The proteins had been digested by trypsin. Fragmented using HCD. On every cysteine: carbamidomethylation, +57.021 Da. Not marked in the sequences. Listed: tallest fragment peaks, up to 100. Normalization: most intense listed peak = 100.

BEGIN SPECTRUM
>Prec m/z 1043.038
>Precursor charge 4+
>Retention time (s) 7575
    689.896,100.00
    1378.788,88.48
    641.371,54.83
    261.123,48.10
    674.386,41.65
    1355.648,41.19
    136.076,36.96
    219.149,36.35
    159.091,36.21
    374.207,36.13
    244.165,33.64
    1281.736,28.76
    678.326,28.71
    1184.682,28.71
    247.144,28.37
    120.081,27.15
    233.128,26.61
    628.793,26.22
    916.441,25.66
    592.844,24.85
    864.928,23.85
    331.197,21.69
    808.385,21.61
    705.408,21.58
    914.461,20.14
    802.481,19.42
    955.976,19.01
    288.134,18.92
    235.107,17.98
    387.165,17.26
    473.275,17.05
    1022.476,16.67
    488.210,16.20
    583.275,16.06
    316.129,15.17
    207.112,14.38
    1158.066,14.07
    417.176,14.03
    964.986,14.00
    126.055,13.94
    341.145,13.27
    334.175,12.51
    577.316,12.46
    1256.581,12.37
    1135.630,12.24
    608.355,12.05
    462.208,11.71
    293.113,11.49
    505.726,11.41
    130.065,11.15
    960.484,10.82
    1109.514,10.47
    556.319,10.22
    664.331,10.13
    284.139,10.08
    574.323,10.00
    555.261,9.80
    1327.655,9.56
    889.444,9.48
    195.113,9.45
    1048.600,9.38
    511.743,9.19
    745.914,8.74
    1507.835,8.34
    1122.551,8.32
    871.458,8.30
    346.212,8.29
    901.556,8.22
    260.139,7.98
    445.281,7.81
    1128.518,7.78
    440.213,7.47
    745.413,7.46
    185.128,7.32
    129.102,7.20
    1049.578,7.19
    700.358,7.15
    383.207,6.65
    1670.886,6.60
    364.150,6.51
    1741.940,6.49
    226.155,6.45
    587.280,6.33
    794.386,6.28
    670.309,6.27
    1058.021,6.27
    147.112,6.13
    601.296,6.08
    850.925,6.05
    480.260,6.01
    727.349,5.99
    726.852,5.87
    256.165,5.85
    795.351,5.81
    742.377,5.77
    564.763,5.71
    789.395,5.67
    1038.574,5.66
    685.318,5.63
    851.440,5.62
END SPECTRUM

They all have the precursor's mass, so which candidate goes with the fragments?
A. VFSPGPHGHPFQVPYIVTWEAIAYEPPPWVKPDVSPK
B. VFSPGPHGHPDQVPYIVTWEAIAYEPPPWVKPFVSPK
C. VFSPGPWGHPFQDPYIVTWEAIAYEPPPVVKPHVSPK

Answer B: VFSPGPHGHPDQVPYIVTWEAIAYEPPPWVKPFVSPK. Ion types: b and y; matched: 6 for A, 32 for B and 6 for C.

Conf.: 0.99
Assignments:
* 120.081 = imm(F)
* 129.102 = y1-H2O
* 136.076 = imm(Y)
* 147.112 = y1
* 159.091 = imm(W)
* 185.128 = internal-AI
* 195.113 = internal-PP
* 207.112 = internal-FS-CO
* 219.149 = a2
* 226.155 = y2-H2O
* 233.128 = internal-PY-CO
* 235.107 = internal-FS
* 244.165 = y2
* 247.144 = b2
* 256.165 = internal-AIA
* 260.139 = internal-TW-CO
* 261.123 = internal-PY
* 284.139 = internal-PW
* 288.134 = internal-TW
* 293.113 = internal-YE
* 316.129 = internal-WE
* 331.197 = y3
* 334.175 = b3
* 341.145 = internal-PDQ
* 364.150 = internal-AYE
* 374.207 = internal-PYI
* 383.207 = internal-PWV
* 387.165 = internal-WEA
* 417.176 = internal-TWE
* 440.213 = internal-PDQV
* 473.275 = internal-VPYI
* 480.260 = internal-PPWV
* 488.210 = internal-TWEA
* 564.763 = b11++
* 574.323 = internal-PYIVT
* 577.316 = internal-PPPWV
* 583.275 = internal-PGPHGH
* 592.844 = y10++
* 608.355 = internal-PPWVK
* 628.793 = b12++
* 641.371 = y11++
* 674.386 = y6
* 678.326 = b13++
* 689.896 = y12++
* 705.408 = internal-PPPWVK
* 726.852 = b14++
* 727.349 = b14++ iso1
* 745.413 = y13-H2O++
* 745.914 = y13-H2O++ iso1
* 802.481 = y7
* 808.385 = b15++
* 864.928 = b16++
* 901.556 = y8
* 914.461 = b17++
* 916.441 = b9
* 955.976 = b18-H2O++
* 964.986 = b18++
* 1058.021 = b19++
* 1122.551 = b20++
* 1128.518 = b11
* 1158.066 = b21++
* 1184.682 = y10
* 1256.581 = b12
* 1281.736 = y11
* 1327.655 = a13
* 1355.648 = b13
* 1378.788 = y12
* 1507.835 = y13
* 1670.886 = y14
* 1741.940 = y15